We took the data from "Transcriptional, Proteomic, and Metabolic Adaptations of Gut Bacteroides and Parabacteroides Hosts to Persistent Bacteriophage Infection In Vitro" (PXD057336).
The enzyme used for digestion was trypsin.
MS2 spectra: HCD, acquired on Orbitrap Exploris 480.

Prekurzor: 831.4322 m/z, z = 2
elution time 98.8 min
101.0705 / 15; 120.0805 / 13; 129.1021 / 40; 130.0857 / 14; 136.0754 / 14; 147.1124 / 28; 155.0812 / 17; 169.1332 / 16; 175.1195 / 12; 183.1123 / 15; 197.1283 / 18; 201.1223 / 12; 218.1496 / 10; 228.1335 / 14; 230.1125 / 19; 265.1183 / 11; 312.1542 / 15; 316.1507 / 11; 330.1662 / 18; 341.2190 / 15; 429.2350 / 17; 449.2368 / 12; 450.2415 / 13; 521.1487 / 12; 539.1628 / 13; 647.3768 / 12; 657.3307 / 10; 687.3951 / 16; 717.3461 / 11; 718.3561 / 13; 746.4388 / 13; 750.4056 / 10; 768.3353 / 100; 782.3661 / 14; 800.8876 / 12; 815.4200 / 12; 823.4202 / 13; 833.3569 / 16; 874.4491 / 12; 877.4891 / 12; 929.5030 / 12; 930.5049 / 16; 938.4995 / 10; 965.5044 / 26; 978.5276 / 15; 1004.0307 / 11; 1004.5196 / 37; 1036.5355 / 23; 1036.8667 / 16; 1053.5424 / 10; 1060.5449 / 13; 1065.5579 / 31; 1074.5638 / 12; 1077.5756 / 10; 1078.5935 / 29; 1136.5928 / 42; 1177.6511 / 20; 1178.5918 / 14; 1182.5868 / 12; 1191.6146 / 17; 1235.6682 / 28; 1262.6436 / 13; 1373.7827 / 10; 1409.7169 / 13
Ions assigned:
* 175.12 = y1 +R
* 717.35 = y6
* 929.50 = y8 +VL
* 155.08 = b2 +GP
* 815.42 = b8-NH3
* 120.08 = F immonium
What it could be:
- GPVFANFVLADEINR (90%)
PTMs: none
Molecular formula: C76H116N20O22
Calculated mass: 1660.8573 Da
Mass error: -4.5 ppm
Share of listed intensity explained: 7%
Cleavages seen: 4 of 14
Observed mass: 1660.850 Da